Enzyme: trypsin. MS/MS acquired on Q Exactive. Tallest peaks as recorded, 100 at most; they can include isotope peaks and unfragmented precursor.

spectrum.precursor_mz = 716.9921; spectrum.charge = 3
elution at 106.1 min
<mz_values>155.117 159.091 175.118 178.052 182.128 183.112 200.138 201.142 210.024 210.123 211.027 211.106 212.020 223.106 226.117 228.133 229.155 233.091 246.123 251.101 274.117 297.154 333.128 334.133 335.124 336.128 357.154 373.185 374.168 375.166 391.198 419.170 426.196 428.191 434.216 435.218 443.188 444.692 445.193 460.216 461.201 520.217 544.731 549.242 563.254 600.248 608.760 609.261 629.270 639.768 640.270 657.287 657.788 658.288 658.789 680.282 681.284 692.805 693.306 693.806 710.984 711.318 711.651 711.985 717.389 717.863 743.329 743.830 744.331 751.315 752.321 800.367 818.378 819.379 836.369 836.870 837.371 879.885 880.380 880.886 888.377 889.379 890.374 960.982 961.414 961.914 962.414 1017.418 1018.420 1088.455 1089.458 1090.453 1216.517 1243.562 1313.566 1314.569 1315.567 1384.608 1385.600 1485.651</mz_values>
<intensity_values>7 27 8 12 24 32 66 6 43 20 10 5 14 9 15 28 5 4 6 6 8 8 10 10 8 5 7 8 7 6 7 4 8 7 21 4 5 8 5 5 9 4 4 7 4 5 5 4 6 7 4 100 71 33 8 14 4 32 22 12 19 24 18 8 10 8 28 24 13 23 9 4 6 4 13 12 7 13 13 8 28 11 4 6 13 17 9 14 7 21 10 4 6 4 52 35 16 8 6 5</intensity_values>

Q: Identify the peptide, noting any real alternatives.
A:
- QVYSWTAPQAEHAMDC(+57.02)VR, confident, 99%

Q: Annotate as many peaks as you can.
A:
- Imm-W, 159.091
- y1, 175.118
- a2, 200.138
- a2 iso1, 201.142
- b2-H2O, 210.123
- b2-NH3, 211.106
- internal YS-CO, 223.106
- internal PQ, 226.117
- b2, 228.133
- internal YS-H2O, 233.091
- internal SW-CO, 246.123
- internal YS, 251.101
- internal SW, 274.117
- internal APQ, 297.154
- internal SWT-H2O, 357.154
- b3-H2O, 373.185
- b3-NH3, 374.168
- internal SWT, 375.166
- b3, 391.198
- internal PQAE, 426.196
- y3, 434.216
- y3 iso1, 435.218
- y7++, 444.692
- y7++ iso1, 445.193
- b4-H2O, 460.216
- b4-NH3, 461.201
- y9++, 544.731
- y4, 549.242
- internal PQAEH, 563.254
- y10-NH3++, 600.248
- y10++, 608.760
- y10++ iso1, 609.261
- y11++, 657.287
- y11++ iso1, 657.788
- y11++ iso2, 658.288
- y11++ iso3, 658.789
- y5, 680.282
- y5 iso1, 681.284
- y12++, 692.805
- y12++ iso1, 693.306
- y12++ iso2, 693.806
- prec-H2O+++, 710.984
- prec-H2O+++ iso1, 711.318
- prec-H2O+++ iso2, 711.651
- prec-H2O+++ iso3, 711.985
- y13++, 743.329
- y13++ iso1, 743.830
- y13++ iso2, 744.331
- y6, 751.315
- y6 iso1, 752.321
- b7-H2O, 818.378
- b7-H2O iso1, 819.379
- y14++, 836.369
- y14++ iso1, 836.870
- y14++ iso2, 837.371
- y15++, 879.885
- y15++ iso1, 880.380
- y15++ iso2, 880.886
- y7, 888.377
- y7 iso1, 889.379
- y16++, 961.414
- y16++ iso1, 961.914
- y16++ iso2, 962.414
- y8, 1017.418
- y8 iso1, 1018.420
- y9, 1088.455
- y9 iso1, 1089.458
- y9 iso2, 1090.453
- y10, 1216.517
- b11-H2O, 1243.562
- y11, 1313.566
- y11 iso1, 1314.569
- y11 iso2, 1315.567
- y12, 1384.608
- y12 iso1, 1385.600
- y13, 1485.651

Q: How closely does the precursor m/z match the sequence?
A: Expected m/z 716.9912; deviation +1.3 ppm.